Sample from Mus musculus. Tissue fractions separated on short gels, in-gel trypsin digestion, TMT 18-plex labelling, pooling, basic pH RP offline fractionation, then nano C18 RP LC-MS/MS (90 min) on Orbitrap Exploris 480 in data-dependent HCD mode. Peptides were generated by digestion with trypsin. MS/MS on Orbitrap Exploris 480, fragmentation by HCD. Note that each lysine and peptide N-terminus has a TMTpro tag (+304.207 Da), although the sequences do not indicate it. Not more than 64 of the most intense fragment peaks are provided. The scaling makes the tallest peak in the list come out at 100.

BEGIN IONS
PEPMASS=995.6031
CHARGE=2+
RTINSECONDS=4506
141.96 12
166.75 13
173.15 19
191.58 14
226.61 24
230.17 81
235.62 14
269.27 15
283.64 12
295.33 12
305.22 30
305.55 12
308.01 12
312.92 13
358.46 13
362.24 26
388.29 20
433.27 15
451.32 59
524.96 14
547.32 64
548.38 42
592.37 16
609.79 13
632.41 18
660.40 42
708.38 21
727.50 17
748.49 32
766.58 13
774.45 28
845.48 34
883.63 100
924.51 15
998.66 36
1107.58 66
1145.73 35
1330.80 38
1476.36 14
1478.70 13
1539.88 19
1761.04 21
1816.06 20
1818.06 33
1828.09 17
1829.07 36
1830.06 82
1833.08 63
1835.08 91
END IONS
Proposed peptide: GANINAFDKK
How sure: 0.99
Modified residues: only the fixed ones | Theoretical neutral mass: 1989.1829 Da | Backbone bonds with an ion: 9 of 9 | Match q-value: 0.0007 | Neutral mass: 1989.192 Da
Peak labels:
mz,ion
305.22,tag ion
362.24,b1
433.27,b2
451.32,y1
547.32,b3
632.41,a4
660.40,b4
774.45,b5
845.48,b6
883.63,y2
998.66,y3
1107.58,b8
1145.73,y4
1330.80,y6
1539.88,b9